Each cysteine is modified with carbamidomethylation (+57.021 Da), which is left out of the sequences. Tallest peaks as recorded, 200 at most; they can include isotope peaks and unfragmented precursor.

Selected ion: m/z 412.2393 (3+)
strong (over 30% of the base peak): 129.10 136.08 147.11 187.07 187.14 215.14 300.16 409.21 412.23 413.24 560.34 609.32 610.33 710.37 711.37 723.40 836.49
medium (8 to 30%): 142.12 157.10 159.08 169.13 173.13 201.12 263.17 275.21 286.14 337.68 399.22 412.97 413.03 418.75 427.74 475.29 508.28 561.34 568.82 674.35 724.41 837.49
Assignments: 147.11 [y1] | 275.21 [y2] | 560.34 [y5] | 723.40 [y6] | 836.49 [y7] | 418.75 [y7^2+] | 475.29 [y8^2+] | 157.10 [b2] | 286.14 [b3] | 399.22 [b4] | 129.10 [a2] | 300.16 [internal-GEL] | 136.08 [imm(Y)] | 561.34 [y5 13C] | 724.41 [y6 13C] | 837.49 [y7 13C]
Candidate peptides:
1) VGELIYGEVKK, 0.99
Calculated mass: 1233.6969 Da; Mass error: -0.7 ppm; Share of listed intensity explained: 37%; Precursor neutral mass: 1233.696 Da

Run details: Sample conditions: material: biological traces on historical clothing; extract: SDS-PAGE single band, trypsin digest. Proteins were subjected to digestion with trypsin. The measurements were made on Orbitrap Astral.